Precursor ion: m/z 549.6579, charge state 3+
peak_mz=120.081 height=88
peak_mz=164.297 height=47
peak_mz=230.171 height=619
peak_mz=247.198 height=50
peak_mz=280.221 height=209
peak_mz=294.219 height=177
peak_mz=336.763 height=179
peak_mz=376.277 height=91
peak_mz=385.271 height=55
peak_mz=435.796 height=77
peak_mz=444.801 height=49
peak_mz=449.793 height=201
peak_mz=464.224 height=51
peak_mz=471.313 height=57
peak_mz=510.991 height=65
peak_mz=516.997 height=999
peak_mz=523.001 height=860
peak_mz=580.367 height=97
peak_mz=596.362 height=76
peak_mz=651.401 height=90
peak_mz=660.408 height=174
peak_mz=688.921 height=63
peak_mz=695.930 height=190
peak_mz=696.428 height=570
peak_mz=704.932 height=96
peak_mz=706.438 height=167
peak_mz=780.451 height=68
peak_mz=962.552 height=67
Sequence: (+229.16)-K(+229.16)LS(+79.97)EAGFK(+229.16)
Conf.: very strong
Not ruled out: -
Molecular formula: C64[13C]12H127N13[15N]3O21P
Calculated mass: 1645.9413 Da
Explained intensity: 46%
Bond coverage: 5 of 7
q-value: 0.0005
Source protein: WD repeat-containing protein 47 (Wdr47, Q8CGF6)
Position in protein: 181-188
Precursor neutral mass: 1645.952 Da
Residues whose order the peaks leave open: L2-S3, G6-F7
Fragment ions: 516.997: precursor-H3PO4+++, 230.171: intact tag, 449.793: b4-H3PO4++, 294.219: b1++, 580.367: y3, 376.277: y1, 651.401: y4, 120.081: Imm-F, 780.451: y5, 962.552: y7-H3PO4, 385.271: b3-H3PO4++

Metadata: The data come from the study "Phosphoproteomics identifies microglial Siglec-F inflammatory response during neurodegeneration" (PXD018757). Source species: Mus musculus. Recorded for this sample: method: TMT labelled, phosphopeptide enrichment, LC-MS/MS. Digested with trypsin. Spectra were acquired by HCD fragmentation.